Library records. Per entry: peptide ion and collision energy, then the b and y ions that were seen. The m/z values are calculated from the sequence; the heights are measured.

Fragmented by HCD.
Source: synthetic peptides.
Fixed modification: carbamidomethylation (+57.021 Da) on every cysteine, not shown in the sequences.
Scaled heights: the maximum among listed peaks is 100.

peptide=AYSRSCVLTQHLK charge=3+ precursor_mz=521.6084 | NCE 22
147.113 13 "y1"
235.108 15 "b2"
260.197 8 "y2"
313.685 4 "y5^2"
363.155 8 "b6^2"
370.227 11 "y6^2"
397.256 4 "y3"
412.690 15 "b7^2"
469.232 11 "b8^2"
525.314 9 "y4"
626.362 54 "y5"
652.314 9 "b11^2"
664.859 100 "y11^2"
708.856 11 "b12^2"
725.304 13 "b6"
739.446 30 "y6"
746.390 19 "y12^2"
824.372 28 "b7"

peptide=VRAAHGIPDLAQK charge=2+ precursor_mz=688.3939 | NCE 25
147.113 14 "y1"
256.177 4 "b2"
275.171 24 "y2"
346.208 20 "y3"
459.251 14 "b9^2"
459.293 50 "y4"
515.793 23 "b10^2"
535.310 18 "b5"
551.312 27 "b11^2"
592.331 4 "b6"
615.341 54 "b12^2"
671.372 81 "y6"
705.415 100 "b7"
784.456 5 "y7"
841.478 8 "y8"
917.495 62 "b9"
978.537 6 "y9"
1030.579 15 "b10"
1101.616 42 "b11"
1229.675 18 "b12"

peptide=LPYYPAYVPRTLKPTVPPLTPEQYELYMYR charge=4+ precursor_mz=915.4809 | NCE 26
175.119 5 "y1"
211.144 22 "b2"
338.182 6 "y2"
373.189 1 "y5^2"
374.207 21 "b3"
469.223 10 "y3"
519.242 2 "y7^2"
537.271 29 "b4"
583.271 1 "y8^2"
620.685 1 "b16^3"
632.286 14 "y4"
653.036 3 "b17^3"
685.387 5 "b18^3"
696.319 83 "y10^2"
705.361 3 "b6"
723.082 7 "b19^3"
745.370 12 "y5"
746.842 17 "y11^2"
756.765 34 "b20^3"
781.940 3 "b13^2"
830.466 2 "b14^2"
832.130 5 "b22^3"
851.911 3 "y13^2"
868.424 5 "b7"
874.413 19 "y6"
874.816 4 "b23^3"
900.437 100 "y14^2"
930.525 23 "b16^2"
967.492 5 "b8"
972.185 3 "b25^3"
979.051 3 "b17^2"
1027.577 3 "b18^2"
1037.476 20 "y7"
1041.551 12 "y26^3"
1084.119 7 "b19^2"
1095.905 3 "y27^3"
1134.643 25 "b20^2"
1150.260 4 "y28^3"
1165.535 13 "y8"
1182.611 3 "y29^3"
1247.691 3 "b22^2"
1294.577 6 "y9"
1311.720 2 "b23^2"
1391.630 43 "y10"
1492.678 7 "y11"
1702.815 4 "y13"
1799.867 3 "y14"
1860.042 2 "b16"

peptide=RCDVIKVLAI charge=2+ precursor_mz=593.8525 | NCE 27
132.102 23 "y1"
203.139 14 "y2"
316.223 13 "y3"
386.710 6 "b6^2"
415.292 4 "y4"
432.166 12 "b3"
436.245 67 "b7^2"
492.787 88 "b8^2"
528.305 64 "b9^2"
531.234 19 "b4"
543.386 5 "y5"
644.318 100 "b5"
755.539 4 "y7"
772.413 47 "b6"
871.482 34 "b7"
984.566 11 "b8"

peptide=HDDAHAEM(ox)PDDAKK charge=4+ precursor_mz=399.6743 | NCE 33
147.113 27 "y1"
173.626 15 "y3^2"
231.140 4 "y4^2"
253.093 9 "b2"
275.208 15 "y2"
288.612 45 "b5^2"
324.130 39 "b6^2"
337.179 4 "y6^2"
346.245 14 "y3"
368.120 22 "b3"
388.652 100 "b7^2"
439.157 19 "b4"
461.272 17 "y4"
462.169 32 "b8^2"
576.216 10 "b5"
576.299 7 "y5"
647.253 4 "b6"
673.352 10 "y6"
776.296 5 "b7"

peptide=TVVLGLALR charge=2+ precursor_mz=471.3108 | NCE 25
175.119 2 "y1"
201.123 67 "b2"
288.203 2 "y2"
300.192 35 "b3"
321.719 2 "y6^2"
359.240 6 "y3"
371.253 9 "y7^2"
413.276 5 "b4"
470.297 1 "b5"
472.324 6 "y4"
529.346 73 "y5"
583.381 1 "b6"
642.430 57 "y6"
654.419 1 "b7"
741.498 100 "y7"
840.567 1 "y8"

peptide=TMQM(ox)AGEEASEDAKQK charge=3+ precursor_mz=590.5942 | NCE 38
147.113 68 "y1"
275.171 39 "y2"
361.154 18 "b3"
403.206 27 "y7^2"
403.266 42 "y3"
474.303 45 "y4"
503.246 21 "y9^2"
589.330 73 "y5"
596.278 20 "y11^2"
631.797 41 "y12^2"
705.314 31 "y13^2"
718.373 46 "y6"
805.405 100 "y7"
876.442 77 "y8"
1005.485 26 "y9"
1191.549 36 "y11"
1262.586 22 "y12"